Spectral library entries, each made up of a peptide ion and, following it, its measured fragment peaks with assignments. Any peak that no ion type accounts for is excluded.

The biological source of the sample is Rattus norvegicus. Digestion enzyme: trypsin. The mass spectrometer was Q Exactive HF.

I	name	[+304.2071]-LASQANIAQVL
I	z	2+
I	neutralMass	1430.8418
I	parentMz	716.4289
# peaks
1184.660: 3 = b_9-NH3,
1073.628: 19 = b_8,
1056.601: 4 = b_8-NH3,
1002.591: 35 = b_7,
974.596: 5 = a_7,
889.506: 100 = b_6,
872.480: 3 = b_6-NH3,
861.511: 7 = a_6,
775.464: 60 = b_5,
704.427: 47 = b_4,
686.416: 25 = b_4-H2O,
676.432: 3 = a_4,
576.368: 15 = b_3,
558.357: 7 = b_3-H2O,
548.372: 3 = a_3,
489.336: 24 = b_2,
418.299: 16 = b_1,
390.304: 3 = a_1,
341.218: 5 = y_3-H2O,
305.215: 7 = cleaved tag,
299.172: 5 = internal ANI,
231.170: 4 = y_2,
228.134: 7 = internal NI,
216.098: 3 = internal SQ,
200.139: 9 = internal NI-CO,
200.103: 12 = internal QA,
198.087: 3 = internal SQ-H2O,
186.087: 7 = internal AN,
185.128: 4 = internal IA
Match confidence: almost certain, 99%

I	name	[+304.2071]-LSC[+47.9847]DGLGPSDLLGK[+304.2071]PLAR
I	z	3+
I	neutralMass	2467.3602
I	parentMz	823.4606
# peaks
1813.051: 27 = y_15,
1795.030: 4 = y_15-H2O,
1698.024: 34 = y_14,
1641.004: 9 = y_13,
1527.919: 100 = y_12,
1509.906: 6 = y_12-H2O,
1470.898: 46 = y_11,
1452.886: 3 = y_11-H2O,
1373.845: 3 = y_10,
1286.813: 8 = y_9,
1171.785: 26 = y_8,
1058.704: 18 = y_7,
945.617: 28 = y_6,
888.595: 5 = y_5,
828.373: 25 = b_5,
771.352: 22 = b_4,
656.325: 3 = b_3,
505.331: 31 = b_2,
456.293: 28 = y_4,
418.299: 48 = b_1,
390.304: 9 = a_1,
357.140: 3 = internal GPSD,
305.215: 13 = cleaved tag,
246.156: 5 = y_2,
175.119: 11 = y_1
Match confidence: highly likely, 90%

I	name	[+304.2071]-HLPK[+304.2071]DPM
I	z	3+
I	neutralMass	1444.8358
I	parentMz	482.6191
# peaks
1199.740: 27 = b_5,
891.492: 11 = y_5,
794.441: 4 = y_4,
758.473: 7 = internal LPK[+304.2071]D,
645.389: 63 = internal PK[+304.2071]D,
555.357: 44 = b_2,
548.336: 9 = internal K[+304.2071]D,
542.860: 1 = b_4^2,
530.362: 6 = internal PK[+304.2071],
527.363: 11 = a_2,
502.367: 3 = internal PK[+304.2071]-CO,
446.249: 2 = y_5^2,
442.273: 100 = b_1,
414.278: 24 = a_1,
362.138: 4 = y_3,
305.214: 20 = cleaved tag,
247.111: 46 = y_2,
221.640: 24 = b_1^2,
213.087: 4 = internal DP,
185.092: 6 = internal DP-CO,
150.058: 3 = y_1,
110.071: 23 = immonium H
Match confidence: almost certain, 99%